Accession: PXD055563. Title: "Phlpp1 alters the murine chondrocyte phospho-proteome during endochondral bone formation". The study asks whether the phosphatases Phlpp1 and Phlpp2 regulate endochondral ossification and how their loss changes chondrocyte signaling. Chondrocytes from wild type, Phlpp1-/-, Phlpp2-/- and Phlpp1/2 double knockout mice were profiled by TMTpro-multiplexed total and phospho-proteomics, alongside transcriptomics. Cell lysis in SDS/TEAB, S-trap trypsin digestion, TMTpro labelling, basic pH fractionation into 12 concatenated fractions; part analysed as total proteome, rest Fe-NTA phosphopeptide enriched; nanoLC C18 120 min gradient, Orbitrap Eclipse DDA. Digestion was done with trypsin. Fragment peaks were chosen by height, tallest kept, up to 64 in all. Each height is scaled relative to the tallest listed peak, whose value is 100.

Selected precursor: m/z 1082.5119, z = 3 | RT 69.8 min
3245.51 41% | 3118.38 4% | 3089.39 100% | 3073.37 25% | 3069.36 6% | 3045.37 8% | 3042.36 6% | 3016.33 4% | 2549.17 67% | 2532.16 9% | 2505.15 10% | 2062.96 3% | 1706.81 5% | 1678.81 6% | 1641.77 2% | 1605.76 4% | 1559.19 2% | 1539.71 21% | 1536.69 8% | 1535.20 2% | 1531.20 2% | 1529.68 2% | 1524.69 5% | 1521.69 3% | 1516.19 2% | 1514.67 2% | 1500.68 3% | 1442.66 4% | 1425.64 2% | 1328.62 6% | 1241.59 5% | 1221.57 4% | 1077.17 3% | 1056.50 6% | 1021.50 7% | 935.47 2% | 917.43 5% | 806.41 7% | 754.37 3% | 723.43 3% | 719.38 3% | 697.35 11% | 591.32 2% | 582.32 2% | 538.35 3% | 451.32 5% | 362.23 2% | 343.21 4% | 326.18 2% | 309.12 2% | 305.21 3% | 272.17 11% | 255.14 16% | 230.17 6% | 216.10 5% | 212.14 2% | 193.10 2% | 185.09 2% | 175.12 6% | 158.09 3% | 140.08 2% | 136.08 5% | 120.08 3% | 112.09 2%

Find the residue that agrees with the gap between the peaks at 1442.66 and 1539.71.
Measured gap 97.05 versus residue mass 97.05: a match to proline (P).

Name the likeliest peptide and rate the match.
[TMTpro]-GGYDGYRPSFSNTPNSGYSQSQFTAPR 99%

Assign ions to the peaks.
175.12 (y(1)) | 272.17 (y(2)) | 343.21 (y(3)) | 591.32 (y(5)) | 719.38 (y(6)) | 806.41 (y(7)) | 1021.50 (y(9)) | 1241.59 (y(11)) | 1328.62 (y(12)) | 1442.66 (y(13)) | 1539.71 (y(14)) | 2549.17 (y(23)) | 362.23 (b(1)) | 582.32 (b(3)) | 697.35 (b(4)) | 754.37 (b(5)) | 917.43 (b(6)) | 1605.76 (b(12)) | 1706.81 (b(13)) | 158.09 (y(1)-NH3) | 255.14 (y(2)-NH3) | 326.18 (y(3)-NH3) | 1425.64 (y(13)-NH3) | 1521.69 (y(14)-H2O) | 2532.16 (y(23)-NH3) | 1056.50 (b(7)-NH3) | 1678.81 (a(13)) | 3245.51 (parent) | 185.09 (internal PS) | 216.10 (internal NT) | 112.09 (immonium R-NH3) | 120.08 (immonium F) | 136.08 (immonium Y) | 305.21 (cleaved tag)

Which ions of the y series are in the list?
y1, y2, y3, y5, y6, y7, y9, y11, y12, y13, y14 and y23.

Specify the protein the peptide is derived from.
Caprin-1 (Caprin1, Q60865), residues 632 to 658.